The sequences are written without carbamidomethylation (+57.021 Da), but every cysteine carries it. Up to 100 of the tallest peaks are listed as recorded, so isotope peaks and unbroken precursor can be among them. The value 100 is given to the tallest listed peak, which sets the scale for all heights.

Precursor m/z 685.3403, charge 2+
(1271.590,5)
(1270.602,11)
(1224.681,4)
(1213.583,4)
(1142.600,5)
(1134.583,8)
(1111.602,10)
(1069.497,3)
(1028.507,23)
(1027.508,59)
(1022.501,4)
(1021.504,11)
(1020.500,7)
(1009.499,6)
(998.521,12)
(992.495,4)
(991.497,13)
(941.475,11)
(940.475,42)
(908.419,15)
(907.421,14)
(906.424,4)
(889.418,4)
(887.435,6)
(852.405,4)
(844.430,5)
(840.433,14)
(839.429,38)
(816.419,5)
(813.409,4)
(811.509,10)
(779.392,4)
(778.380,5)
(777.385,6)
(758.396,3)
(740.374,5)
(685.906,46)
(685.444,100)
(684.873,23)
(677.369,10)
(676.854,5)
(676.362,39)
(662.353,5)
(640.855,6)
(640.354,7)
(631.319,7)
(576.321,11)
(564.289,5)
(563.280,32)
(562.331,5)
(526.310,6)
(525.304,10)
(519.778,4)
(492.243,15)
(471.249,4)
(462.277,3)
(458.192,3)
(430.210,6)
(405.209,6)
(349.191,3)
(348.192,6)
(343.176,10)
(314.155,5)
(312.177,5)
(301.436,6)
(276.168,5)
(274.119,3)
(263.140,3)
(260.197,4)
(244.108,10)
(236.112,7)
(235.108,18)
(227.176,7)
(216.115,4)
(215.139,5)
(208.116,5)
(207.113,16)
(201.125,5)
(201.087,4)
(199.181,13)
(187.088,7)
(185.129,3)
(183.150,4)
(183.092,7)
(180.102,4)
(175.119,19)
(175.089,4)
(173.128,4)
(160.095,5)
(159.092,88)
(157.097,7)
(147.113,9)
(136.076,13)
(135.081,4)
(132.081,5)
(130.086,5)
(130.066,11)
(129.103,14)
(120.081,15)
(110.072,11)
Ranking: {"VGWSTYLASTER": "high, 99%"}
Modifications: none | Elemental formula: C61H92N16O20 | Calculated monoisotopic mass: 1368.6674 Da | Share of listed intensity explained: 44% | Source protein: Acta1 protein (dpp4, B5DDZ4) | Location: 542-553 | Species: Danio rerio | Order taken from the database: T10-E11
Fragment ions:
a(2)	129.103
imm Y	136.076
b(2)	157.097
imm W	159.092
imm W M+1	160.095
y(1)	175.119
internal-LA	185.129
internal-GW-CO	216.115
internal-GW	244.108
internal-WS	274.119
b(3)	343.176
internal-YLA	348.192
y(3)	405.209
b(4)	430.210
y(4)	492.243
y(5)	563.280
y(6)	676.362
y(6) M+1	677.369
y(7)	839.429
y(7) M+1	840.433
y(8)	940.475
y(8) M+1	941.475
y(9)-H2O	1009.499
y(9)	1027.508
y(9) M+1	1028.507
y(10)	1213.583
y(11)	1270.602

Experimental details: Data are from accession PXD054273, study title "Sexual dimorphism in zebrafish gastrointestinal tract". Organism(s): Danio rerio. Digestion: trypsin. Instrument used: Q Exactive HF. Fragmentation used: HCD.